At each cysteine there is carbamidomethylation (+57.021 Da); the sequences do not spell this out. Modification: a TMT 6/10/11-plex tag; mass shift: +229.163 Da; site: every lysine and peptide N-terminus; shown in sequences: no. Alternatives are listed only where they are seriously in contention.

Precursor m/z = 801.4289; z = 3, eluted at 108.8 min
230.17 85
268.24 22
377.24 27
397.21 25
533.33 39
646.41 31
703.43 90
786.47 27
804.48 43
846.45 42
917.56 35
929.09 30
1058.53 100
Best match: FVGLGTLPMQAPDLAVQEMR
ID confidence: 0.90
PTMs: only the fixed ones
Formula: C104[13C]4H177N26[15N]O30S2
Calculated mass: 2401.2701 Da
Precursor error: -2.2 ppm
Intensity explained: 91%
Protein: 2-amino-3-carboxymuconate-6-semialdehyde decarboxylase (acmsd, A4QP55)
Location: 111-130
Species: Danio rerio
Marked peaks:
230.17  cleaved tag
377.24  b1
397.21  int(APDL)
533.33  b3
646.41  b4
703.43  b5
786.47  b6-H2O
804.48  b6
846.45  y7
917.56  b7
1058.53  y9

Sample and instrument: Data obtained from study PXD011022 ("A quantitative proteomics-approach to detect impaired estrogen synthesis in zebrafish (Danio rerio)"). Biological source: Danio rerio. Conditions of this sample: material: liver; time: 21 days exposure. The digesting enzyme was trypsin. Spectra were acquired on Q Exactive.